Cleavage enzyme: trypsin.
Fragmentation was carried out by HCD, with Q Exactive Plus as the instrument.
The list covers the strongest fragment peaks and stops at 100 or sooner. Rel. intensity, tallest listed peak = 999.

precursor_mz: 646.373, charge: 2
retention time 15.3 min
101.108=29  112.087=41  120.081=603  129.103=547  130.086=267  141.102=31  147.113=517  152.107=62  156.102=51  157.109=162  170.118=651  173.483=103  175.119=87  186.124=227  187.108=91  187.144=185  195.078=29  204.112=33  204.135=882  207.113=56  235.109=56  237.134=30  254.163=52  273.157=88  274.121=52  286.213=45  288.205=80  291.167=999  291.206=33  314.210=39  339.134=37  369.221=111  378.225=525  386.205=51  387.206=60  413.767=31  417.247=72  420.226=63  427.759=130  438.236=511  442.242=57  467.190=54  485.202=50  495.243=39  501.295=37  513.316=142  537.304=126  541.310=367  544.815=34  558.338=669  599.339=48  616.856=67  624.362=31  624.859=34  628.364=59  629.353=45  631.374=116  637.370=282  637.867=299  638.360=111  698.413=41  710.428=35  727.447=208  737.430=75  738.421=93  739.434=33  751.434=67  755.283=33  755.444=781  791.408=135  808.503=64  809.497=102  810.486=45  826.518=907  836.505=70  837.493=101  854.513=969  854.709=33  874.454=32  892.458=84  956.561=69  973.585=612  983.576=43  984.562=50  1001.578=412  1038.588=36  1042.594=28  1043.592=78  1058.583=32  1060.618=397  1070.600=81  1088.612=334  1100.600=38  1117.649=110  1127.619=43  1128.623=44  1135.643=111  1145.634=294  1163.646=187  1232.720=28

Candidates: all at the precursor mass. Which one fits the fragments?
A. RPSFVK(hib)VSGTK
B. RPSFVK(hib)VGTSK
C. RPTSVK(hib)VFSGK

The answer is C, RPTSVK(hib)VFSGK. Matching the b and y ions to the spectrum gives 5 for A, 6 for B and 20 for C.

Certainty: 90%
Annotated peaks: 291.167: y3; 854.513: b7; 826.518: a7; 204.135: y2; 755.444: b6; 973.585: a8; 120.081: Imm-F; 129.103: y1-H2O; 378.225: b6^2; 147.113: y1; 438.236: y4; 1001.578: b8; 1060.618: a9; 541.310: b5; 1088.612: b9; 637.867: precursor-H2O^2 isotope; 1145.634: b10; 637.370: precursor-H2O^2; 130.086: y1-NH3; 186.124: y2-H2O; 727.447: a6; 513.316: a5; 427.759: b7^2; 537.304: y5; 1135.643: y10; 369.221: b6-H2O^2; 837.493: b7-NH3; 738.421: b6-NH3; 187.108: y2-NH3; 273.157: y3-H2O; 1070.600: b9-H2O; 737.430: b6-H2O; 417.247: y7-NH3^2; 836.505: b7-H2O; 751.434: y6; 420.226: y4-H2O; 442.242: b4; 207.113: int(FS-CO); 235.109: int(FS); 254.163: b2; 984.562: b8-NH3; 599.339: int(PTSVK(hib)); 286.213: int(VK(hib)-CO); 1128.623: b10-H2O isotope; 1127.619: b10-H2O; 983.576: b8-H2O; 698.413: int(PTSVK(hib)V); 112.087: Imm-R-NH3; 314.210: int(VK(hib)); 501.295: b8^2; 1038.588: y9; 544.815: b9^2; 237.134: b2-NH3; 101.108: Imm-K